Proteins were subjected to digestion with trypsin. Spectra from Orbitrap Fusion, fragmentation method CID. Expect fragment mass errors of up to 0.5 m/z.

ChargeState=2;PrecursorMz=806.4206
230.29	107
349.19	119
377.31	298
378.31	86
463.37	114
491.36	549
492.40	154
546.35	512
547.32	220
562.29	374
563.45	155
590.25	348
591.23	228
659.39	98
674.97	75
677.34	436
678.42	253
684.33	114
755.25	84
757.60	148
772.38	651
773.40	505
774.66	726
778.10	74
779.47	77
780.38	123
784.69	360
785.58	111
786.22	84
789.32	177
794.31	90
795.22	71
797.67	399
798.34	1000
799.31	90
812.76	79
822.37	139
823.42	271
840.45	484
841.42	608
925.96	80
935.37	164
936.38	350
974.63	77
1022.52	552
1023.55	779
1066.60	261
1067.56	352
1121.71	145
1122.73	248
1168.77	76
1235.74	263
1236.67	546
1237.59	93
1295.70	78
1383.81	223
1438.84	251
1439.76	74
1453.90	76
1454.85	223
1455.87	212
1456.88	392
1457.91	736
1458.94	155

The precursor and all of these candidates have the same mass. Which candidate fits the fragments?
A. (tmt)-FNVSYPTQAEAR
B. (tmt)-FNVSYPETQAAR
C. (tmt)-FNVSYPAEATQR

The answer is B, (tmt)-FNVSYPETQAAR.

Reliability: 0.99
Fragment assignments:
ion	m/z
y5+	546.35
y7+	772.38
y8+	935.37
y9+	1022.52
y10+	1121.71
y11+	1235.74
b1+	377.31
b2+	491.36
b3+	590.25
b4+	677.34
b5+	840.45
b7+	1066.60
b9+	1295.70
b4-H2O+	659.39
b5-H2O+	822.37
b5-NH3+	823.42
a1+	349.19
a2+	463.37
a3+	562.29
p-H2O++	797.67
b1+ 13C	378.31
b2+ 13C	492.40
y5+ 13C	547.32
b4+ 13C	678.42